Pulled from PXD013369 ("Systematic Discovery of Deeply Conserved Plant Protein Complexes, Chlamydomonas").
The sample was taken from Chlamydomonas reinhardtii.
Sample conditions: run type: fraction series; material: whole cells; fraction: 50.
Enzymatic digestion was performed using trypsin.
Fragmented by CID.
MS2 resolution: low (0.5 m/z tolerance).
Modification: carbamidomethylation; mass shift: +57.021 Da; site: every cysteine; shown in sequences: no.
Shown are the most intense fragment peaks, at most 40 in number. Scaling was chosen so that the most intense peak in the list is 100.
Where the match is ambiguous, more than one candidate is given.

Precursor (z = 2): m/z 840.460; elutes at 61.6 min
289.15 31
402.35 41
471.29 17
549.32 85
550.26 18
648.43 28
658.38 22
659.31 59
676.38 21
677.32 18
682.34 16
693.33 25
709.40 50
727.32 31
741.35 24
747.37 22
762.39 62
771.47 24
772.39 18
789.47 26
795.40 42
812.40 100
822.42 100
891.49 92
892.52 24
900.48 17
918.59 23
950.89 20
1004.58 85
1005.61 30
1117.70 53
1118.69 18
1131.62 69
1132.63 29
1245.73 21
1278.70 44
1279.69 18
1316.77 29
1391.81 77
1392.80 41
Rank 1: TYVAQLLENVFLGGR, 99%
Modified residues: none | Elemental formula: C77H122N20O22 | Calculated monoisotopic mass: 1678.9043 Da | Share of listed intensity explained: 69% | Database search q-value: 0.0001 | Residues whose order the peaks leave open: T1-V3, G13-R15
Ions assigned:
289.15: y3
402.35: y4
549.32: y5
550.26: y5 M+1
648.43: y6
658.38: b6-18
659.31: b6-17 or y12^2+
676.38: b6
762.39: y7
771.47: b7-18
789.47: b7
891.49: y8
892.52: y8 M+1
900.48: b8-18
918.59: b8
1004.58: y9
1005.61: y9 M+1
1117.70: y10
1118.69: y10 M+1
1131.62: b10
1132.63: b10 M+1
1245.73: y11
1278.70: b11
1279.69: b11 M+1
1316.77: y12
1391.81: b12
1392.80: b12 M+1